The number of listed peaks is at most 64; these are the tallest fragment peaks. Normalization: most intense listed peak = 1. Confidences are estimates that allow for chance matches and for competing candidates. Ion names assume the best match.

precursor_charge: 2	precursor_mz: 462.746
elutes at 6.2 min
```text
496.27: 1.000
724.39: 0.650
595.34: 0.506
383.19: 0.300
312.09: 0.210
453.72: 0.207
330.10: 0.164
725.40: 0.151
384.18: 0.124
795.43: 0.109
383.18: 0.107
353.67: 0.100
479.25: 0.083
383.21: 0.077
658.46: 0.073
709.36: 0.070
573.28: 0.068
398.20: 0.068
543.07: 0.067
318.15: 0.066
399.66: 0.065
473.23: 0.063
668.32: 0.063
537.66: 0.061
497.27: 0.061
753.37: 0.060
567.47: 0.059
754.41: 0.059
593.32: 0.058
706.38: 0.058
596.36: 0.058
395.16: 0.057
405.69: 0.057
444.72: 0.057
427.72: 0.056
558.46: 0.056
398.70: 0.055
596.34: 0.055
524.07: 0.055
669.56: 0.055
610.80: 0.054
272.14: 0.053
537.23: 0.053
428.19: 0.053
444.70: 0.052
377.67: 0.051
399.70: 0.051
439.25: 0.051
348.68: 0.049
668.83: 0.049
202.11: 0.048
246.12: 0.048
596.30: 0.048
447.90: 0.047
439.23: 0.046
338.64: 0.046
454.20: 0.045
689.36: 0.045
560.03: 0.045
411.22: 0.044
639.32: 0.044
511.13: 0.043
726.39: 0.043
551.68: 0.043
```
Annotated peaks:
y2 246.12
y3 383.19
y4 496.27
y5 595.34
y6 724.39
y7 795.43
b3 330.10
y4-NH3 479.25
y6-H2O 706.38
y6-H2O++ 353.67
b3-H2O 312.09
b4-H2O 411.22
prec-H2O++ 453.72
y4 M+1 497.27
y5 M+1 596.30
y6 M+1 725.40
Potential peptides:
- EAEVIHAR, probability 99%
Modified residues: none | Explained intensity: 57% | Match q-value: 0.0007 | Precursor neutral mass: 923.477 Da

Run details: The sample was obtained from Euglena gracilis. Conditions of this sample: strain: NIES-48; material: cells; treatment: anaerobic (sealed, dark, no shaking, 2 days); medium: nitrogen-free modified Cramer-Myers medium pH 3.5; extract: K-epsilon-GG ubiquitin remnant peptide enrichment; method: timsTOF HT, 60 min gradient, DDA. The protease here was trypsin. Fragments were measured at unit resolution, so match them within 0.5 m/z.